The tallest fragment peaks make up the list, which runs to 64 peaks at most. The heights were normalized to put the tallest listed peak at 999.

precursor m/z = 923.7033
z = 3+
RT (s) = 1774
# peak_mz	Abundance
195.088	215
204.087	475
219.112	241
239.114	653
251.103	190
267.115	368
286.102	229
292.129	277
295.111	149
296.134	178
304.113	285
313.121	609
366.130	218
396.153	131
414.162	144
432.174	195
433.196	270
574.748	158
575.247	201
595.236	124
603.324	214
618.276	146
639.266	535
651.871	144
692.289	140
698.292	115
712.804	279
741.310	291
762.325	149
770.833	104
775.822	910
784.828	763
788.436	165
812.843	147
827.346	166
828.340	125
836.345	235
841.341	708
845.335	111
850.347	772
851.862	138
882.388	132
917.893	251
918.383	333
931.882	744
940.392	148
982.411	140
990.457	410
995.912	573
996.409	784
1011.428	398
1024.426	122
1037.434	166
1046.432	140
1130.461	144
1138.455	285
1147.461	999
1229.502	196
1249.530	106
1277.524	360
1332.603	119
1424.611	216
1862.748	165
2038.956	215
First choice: THGHGQTYEHEFGSMYQTSDYMY (near certain)
Elemental formula: C121H161N31O41S2
Monoisotopic mass: 2768.0908 Da
Intensity explained: 71%
Cleavages seen: 17 of 22
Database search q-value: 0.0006
Protein match: Larval serum protein 1 alpha chain (Lsp1alpha, P11995)
Location: 223-245
Taxon: Drosophila melanogaster
Precursor neutral mass: 2768.088 Da
Peak labels:
  195.09 internal HG
  239.11 b2
  286.10 internal TSD-H2O
  292.13 internal YQ
  295.11 y2-H2O
  296.13 b3
  304.11 internal TSD
  313.12 y2
  366.13 internal SDY
  396.15 internal EHE
  432.17 internal QTSD
  433.20 b4
  574.75 b10++
  575.25 b10++ 13C
  618.28 b6
  639.27 b11++
  712.80 b12++
  741.31 b13++
  775.82 b14-H2O++
  784.83 b14++
  841.34 b15-H2O++
  850.35 b15++
  882.39 b8
  931.88 b16++
  995.91 b17++
  996.41 b17++ 13C
  1011.43 b9
  1037.43 b18-H2O++
  1046.43 b18++
  1130.46 b10-H2O
  1138.46 b20-H2O++
  1147.46 b20++
  1249.53 a11
  1277.52 b11
  1424.61 b12
  1862.75 b16

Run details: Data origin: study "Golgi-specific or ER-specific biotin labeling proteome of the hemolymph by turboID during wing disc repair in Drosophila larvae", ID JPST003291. The sample was taken from Drosophila melanogaster. Sample conditions: material: larval hemolymph; genotype: fat body Mgat2-V5-TurboID (Golgi-targeted); treatment: wing disc ablation. The proteins underwent trypsin digestion. Fragmentation was carried out by HCD, with Q Exactive as the instrument.